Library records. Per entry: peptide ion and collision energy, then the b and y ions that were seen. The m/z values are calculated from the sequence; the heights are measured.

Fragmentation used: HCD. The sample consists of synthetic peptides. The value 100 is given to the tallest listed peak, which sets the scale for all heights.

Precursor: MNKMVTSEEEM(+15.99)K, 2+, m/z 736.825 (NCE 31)
	147.113 → 45.3 [y1]
	294.148 → 30.3 [y2]
	374.186 → 38.0 [b3]
	505.226 → 78.4 [b4]
	552.233 → 27.5 [y4]
	604.295 → 29.9 [b5]
	614.283 → 49.1 [y10++]
	705.342 → 100.0 [b6]
	768.308 → 43.1 [y6]
	869.356 → 72.2 [y7]
	968.424 → 67.0 [y8]
	1099.465 → 53.4 [y9]
	1227.560 → 29.4 [y10]

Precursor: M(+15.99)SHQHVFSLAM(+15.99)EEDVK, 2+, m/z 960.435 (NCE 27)
	147.113 → 31.1 [y1]
	246.181 → 39.1 [y2]
	500.192 → 26.2 [b4]
	637.251 → 24.3 [b5]
	651.292 → 21.9 [b11++]
	736.320 → 32.7 [b6]
	766.329 → 18.1 [y6]
	837.366 → 20.2 [y7]
	837.848 → 100.0 [b14++]
	843.401 → 48.6 [y14++]
	886.917 → 21.0 [y15++]
	887.382 → 40.2 [b15++]
	1037.482 → 27.7 [y9]
	1184.550 → 57.4 [y10]
	1420.678 → 29.2 [y12]

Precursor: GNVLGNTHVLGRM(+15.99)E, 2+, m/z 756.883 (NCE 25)
	172.072 → 35.8 [b2]
	271.140 → 97.0 [b3]
	295.096 → 9.9 [y2]
	384.224 → 27.2 [b4]
	429.219 → 2.1 [y7++]
	441.246 → 7.0 [b5]
	451.197 → 8.9 [y3]
	479.742 → 4.8 [y8++]
	508.218 → 100.0 [y4]
	536.764 → 10.4 [y9++]
	555.289 → 5.9 [b6]
	565.275 → 49.6 [y10++]
	609.839 → 18.8 [b12++]
	621.302 → 93.1 [y5]
	621.817 → 99.9 [y11++]
	656.336 → 17.6 [b7]
	671.351 → 46.3 [y12++]
	683.356 → 37.5 [b13++]
	720.371 → 48.6 [y6]
	728.372 → 9.4 [y13++]
	793.395 → 36.6 [b8]
	857.430 → 52.5 [y7]
	892.464 → 73.0 [b9]
	958.477 → 27.0 [y8]
	1005.548 → 71.8 [b10]
	1072.520 → 20.6 [y9]
	1129.542 → 96.6 [y10]
	1218.670 → 6.9 [b12]
	1242.626 → 26.6 [y11]

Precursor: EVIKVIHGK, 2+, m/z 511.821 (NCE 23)
	147.113 → 19.3 [y1]
	204.134 → 71.6 [y2]
	229.118 → 71.3 [b2]
	341.193 → 30.5 [y3]
	342.202 → 22.3 [b3]
	397.766 → 99.3 [y7++]
	438.769 → 10.4 [b8++]
	447.300 → 32.8 [y8++]
	454.277 → 34.0 [y4]
	470.297 → 8.3 [b4]
	553.346 → 56.2 [y5]
	569.366 → 16.3 [b5]
	681.441 → 80.4 [y6]
	682.450 → 39.1 [b6]
	794.525 → 100.0 [y7]
	819.509 → 41.5 [b7]
	876.530 → 13.7 [b8]

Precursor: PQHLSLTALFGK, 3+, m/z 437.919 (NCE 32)
	147.113 → 21.1 [y1]
	182.092 → 6.7 [b3++]
	204.134 → 71.5 [y2]
	226.119 → 15.4 [b2]
	238.634 → 5.2 [b4++]
	282.150 → 50.9 [b5++]
	338.692 → 7.2 [b6++]
	351.203 → 100.0 [y3]
	363.178 → 73.6 [b3]
	389.216 → 5.8 [b7++]
	464.287 → 54.2 [y4]
	476.262 → 15.6 [b4]
	535.324 → 55.4 [y5]
	543.819 → 5.4 [y10++]
	563.294 → 49.9 [b5]
	636.372 → 65.4 [y6]
	676.378 → 5.8 [b6]
	749.456 → 10.0 [y7]
	777.425 → 8.1 [b7]
	836.488 → 10.1 [y8]
	848.462 → 8.3 [b8]

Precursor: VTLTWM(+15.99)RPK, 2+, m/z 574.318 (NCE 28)
	147.113 → 4.3 [y1]
	201.123 → 49.1 [b2]
	244.166 → 15.2 [y2]
	314.207 → 4.6 [b3]
	367.194 → 7.5 [y5++]
	400.267 → 16.5 [y3]
	415.255 → 15.5 [b4]
	417.718 → 38.7 [y6++]
	452.739 → 1.4 [b7++]
	474.260 → 88.1 [y7++]
	501.266 → 1.9 [b8++]
	524.784 → 88.1 [y8++]
	547.302 → 30.2 [y4]
	601.334 → 1.8 [b5]
	733.381 → 70.4 [y5]
	834.429 → 100.0 [y6]
	904.471 → 7.8 [b7]
	947.513 → 65.1 [y7]
	1001.524 → 1.4 [b8]
	1048.561 → 16.0 [y8]

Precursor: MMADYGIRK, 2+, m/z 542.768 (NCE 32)
	147.113 → 3.6 [y1]
	263.088 → 38.1 [b2]
	303.214 → 4.7 [y2]
	318.695 → 6.3 [y5++]
	334.125 → 9.1 [b3]
	376.208 → 3.9 [y6++]
	411.727 → 15.2 [y7++]
	416.298 → 2.1 [y3]
	449.152 → 6.9 [b4]
	469.715 → 0.3 [b8++]
	473.319 → 22.0 [y4]
	477.247 → 20.3 [y8++]
	612.216 → 0.3 [b5]
	636.383 → 61.4 [y5]
	669.237 → 0.2 [b6]
	751.410 → 33.2 [y6]
	822.447 → 100.0 [y7]
	938.422 → 0.9 [b8]
	953.487 → 30.6 [y8]

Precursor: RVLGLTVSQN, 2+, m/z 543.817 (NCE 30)
	133.061 → 62.9 [y1]
	261.119 → 25.9 [y2]
	320.711 → 9.3 [b6++]
	348.151 → 37.1 [y3]
	369.261 → 19.7 [b3]
	413.761 → 9.0 [b8++]
	539.366 → 57.0 [b5]
	548.267 → 9.7 [y5]
	640.414 → 98.6 [b6]
	661.352 → 36.8 [y6]
	739.482 → 100.0 [b7]
	826.515 → 64.4 [b8]
	954.573 → 77.8 [b9]

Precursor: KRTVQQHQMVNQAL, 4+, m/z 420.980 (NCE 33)
	132.102 → 60.2 [y1]
	203.139 → 9.2 [y2]
	285.203 → 1.4 [b2]
	336.190 → 40.5 [b8+++]
	379.870 → 25.2 [b9+++]
	412.893 → 12.6 [b10+++]
	439.751 → 21.5 [b7++]
	445.241 → 8.6 [y4]
	450.907 → 45.3 [b11+++]
	485.319 → 1.6 [b4]
	493.593 → 6.3 [b12+++]
	503.781 → 79.1 [b8++]
	517.272 → 2.7 [b13+++]
	518.272 → 1.5 [y13+++]
	569.301 → 100.0 [b9++]
	613.378 → 3.2 [b5]
	618.835 → 78.2 [b10++]
	675.857 → 53.4 [b11++]
	739.886 → 10.7 [b12++]
	741.437 → 4.6 [b6]
	878.495 → 4.2 [b7]
	1006.554 → 1.8 [b8]

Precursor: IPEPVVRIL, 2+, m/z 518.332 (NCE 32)
	132.102 → 1.4 [y1]
	211.144 → 8.3 [b2]
	245.186 → 2.1 [y2]
	340.187 → 6.3 [b3]
	348.742 → 33.6 [y6++]
	396.242 → 3.2 [b7++]
	401.287 → 3.6 [y3]
	452.784 → 5.0 [b8++]
	461.790 → 23.6 [y8++]
	500.355 → 8.9 [y4]
	599.424 → 5.0 [y5]
	696.477 → 100.0 [y6]
	791.477 → 2.5 [b7]
	825.519 → 22.9 [y7]
	922.572 → 19.2 [y8]

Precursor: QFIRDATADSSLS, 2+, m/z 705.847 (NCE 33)
	106.050 → 9.6 [y1]
	219.134 → 74.1 [y2]
	276.134 → 27.0 [b2]
	306.166 → 5.6 [y3]
	389.218 → 4.8 [b3]
	416.719 → 10.8 [b7++]
	452.238 → 6.8 [b8++]
	509.751 → 35.1 [b9++]
	545.319 → 8.6 [b4]
	553.267 → 9.9 [b10++]
	579.262 → 37.0 [y6]
	660.346 → 16.7 [b5]
	731.383 → 24.2 [b6]
	832.431 → 36.8 [b7]
	903.468 → 41.4 [b8]
	1018.495 → 100.0 [b9]
	1022.475 → 6.8 [y10]
	1105.527 → 32.2 [b10]
	1135.559 → 11.0 [y11]
	1192.559 → 76.8 [b11]

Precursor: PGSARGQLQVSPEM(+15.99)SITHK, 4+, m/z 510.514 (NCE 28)
	147.113 → 19.1 [y1]
	155.081 → 10.0 [b2]
	284.172 → 9.3 [y2]
	293.171 → 4.0 [y5++]
	327.670 → 8.8 [b7++]
	366.689 → 19.8 [y6++]
	384.212 → 10.4 [b8++]
	385.219 → 21.1 [y3]
	448.241 → 100.0 [b9++]
	479.737 → 81.6 [y8++]
	497.775 → 70.7 [b10++]
	505.261 → 16.4 [y13+++]
	523.253 → 16.2 [y9++]
	524.268 → 5.0 [y14+++]
	541.291 → 74.1 [b11++]
	572.787 → 5.1 [y10++]
	585.336 → 45.4 [y5]
	628.991 → 9.4 [y17+++]
	647.999 → 19.9 [y18+++]
	654.332 → 40.3 [b7]
	654.339 → 40.3 [b13++]
	732.371 → 24.3 [y6]
	767.416 → 7.9 [b8]
	861.413 → 7.6 [y7]
	895.474 → 10.5 [b9]
	958.466 → 24.2 [y8]
	994.543 → 3.8 [b10]
	1045.498 → 6.7 [y9]

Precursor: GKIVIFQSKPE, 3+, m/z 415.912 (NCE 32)
	148.060 → 3.8 [y1]
	186.124 → 20.2 [b2]
	245.113 → 100.0 [y2]
	294.653 → 0.9 [y5++]
	299.208 → 19.0 [b3]
	329.718 → 0.4 [b6++]
	368.187 → 2.9 [y6++]
	373.208 → 11.9 [y3]
	398.276 → 61.0 [b4]
	460.240 → 31.6 [y4]
	511.360 → 38.7 [b5]
	588.299 → 16.0 [y5]
	658.429 → 4.5 [b6]
	735.367 → 6.3 [y6]